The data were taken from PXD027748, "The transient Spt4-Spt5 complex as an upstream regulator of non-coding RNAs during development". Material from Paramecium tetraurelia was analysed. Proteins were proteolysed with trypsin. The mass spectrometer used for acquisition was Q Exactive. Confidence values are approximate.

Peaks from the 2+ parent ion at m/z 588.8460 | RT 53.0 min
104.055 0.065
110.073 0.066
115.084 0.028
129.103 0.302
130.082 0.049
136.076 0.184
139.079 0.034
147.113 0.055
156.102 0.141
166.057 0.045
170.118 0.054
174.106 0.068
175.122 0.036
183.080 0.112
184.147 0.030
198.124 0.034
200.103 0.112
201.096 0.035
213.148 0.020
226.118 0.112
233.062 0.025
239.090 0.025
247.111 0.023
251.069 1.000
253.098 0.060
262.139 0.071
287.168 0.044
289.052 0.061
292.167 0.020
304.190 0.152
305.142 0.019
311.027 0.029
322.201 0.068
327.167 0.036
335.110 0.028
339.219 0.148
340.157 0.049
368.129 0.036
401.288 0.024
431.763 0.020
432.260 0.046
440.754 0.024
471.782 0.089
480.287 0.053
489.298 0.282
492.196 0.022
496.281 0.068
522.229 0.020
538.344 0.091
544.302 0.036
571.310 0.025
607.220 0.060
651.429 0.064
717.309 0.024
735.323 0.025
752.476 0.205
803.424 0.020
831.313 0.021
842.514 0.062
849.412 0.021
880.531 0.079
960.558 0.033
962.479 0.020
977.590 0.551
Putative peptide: AQPQTIHILR [very strong]
PTMs: none | Theoretical neutral mass: 1175.6775 Da | Precursor error: -0.0 ppm | Matched intensity: 31% | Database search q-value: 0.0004 | Neutral mass: 1175.677 Da | Order taken from the database: A1-Q2
Fragment annotation:
  175.122 y1
  401.288 y3
  538.344 y4
  651.429 y5
  752.476 y6
  880.531 y7
  977.590 y8
  489.298 y8++
  200.103 b2
  431.763 y7-H2O++
  432.260 y7-NH3++
  960.558 y8-NH3
  480.287 y8-H2O++
  327.167 internal-PQT
  110.073 imm H